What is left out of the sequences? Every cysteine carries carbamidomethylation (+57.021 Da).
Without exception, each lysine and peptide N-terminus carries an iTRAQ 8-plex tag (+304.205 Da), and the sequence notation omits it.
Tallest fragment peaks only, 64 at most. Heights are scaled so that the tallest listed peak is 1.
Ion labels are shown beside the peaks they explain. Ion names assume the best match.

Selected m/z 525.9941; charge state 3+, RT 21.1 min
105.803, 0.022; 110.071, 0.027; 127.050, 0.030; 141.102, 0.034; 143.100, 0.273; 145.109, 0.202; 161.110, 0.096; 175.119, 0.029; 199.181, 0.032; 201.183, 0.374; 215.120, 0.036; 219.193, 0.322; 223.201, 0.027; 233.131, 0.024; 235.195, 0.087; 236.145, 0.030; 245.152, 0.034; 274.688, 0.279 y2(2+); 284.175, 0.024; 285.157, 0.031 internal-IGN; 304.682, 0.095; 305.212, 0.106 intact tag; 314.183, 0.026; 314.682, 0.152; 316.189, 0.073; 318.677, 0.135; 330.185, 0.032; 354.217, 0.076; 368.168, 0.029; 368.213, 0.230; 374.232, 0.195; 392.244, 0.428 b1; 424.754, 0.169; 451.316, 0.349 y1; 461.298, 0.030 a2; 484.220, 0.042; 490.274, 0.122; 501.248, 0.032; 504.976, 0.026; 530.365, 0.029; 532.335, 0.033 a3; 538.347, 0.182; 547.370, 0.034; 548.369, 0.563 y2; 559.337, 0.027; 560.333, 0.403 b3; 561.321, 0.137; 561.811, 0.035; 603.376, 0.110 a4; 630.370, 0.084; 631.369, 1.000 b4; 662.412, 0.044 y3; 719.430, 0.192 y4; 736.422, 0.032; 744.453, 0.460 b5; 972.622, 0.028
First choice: SPAAIIGNPK [0.99]
Formula: C57[13C]14H122N18[15N]2O19
Precursor mass error: -0.1 ppm
Explained intensity: 52%
Backbone bonds with an ion: 8 of 9
Protein match: Beta globin (Q8JH87)
Position in protein: 50-59
Protein's organism: Ctenopharyngodon idella
Peptide ends: one end was not made by the enzyme

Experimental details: Derived from Ctenopharyngodon idella. Grass carp were immunised with a targeted-epitope gene vaccine against Vibrio mimicus and the host proteome was compared with a control using iTRAQ labelling. The samples were the same as those used for RNA sequencing. The protease used was trypsin. Data acquired on Q Exactive.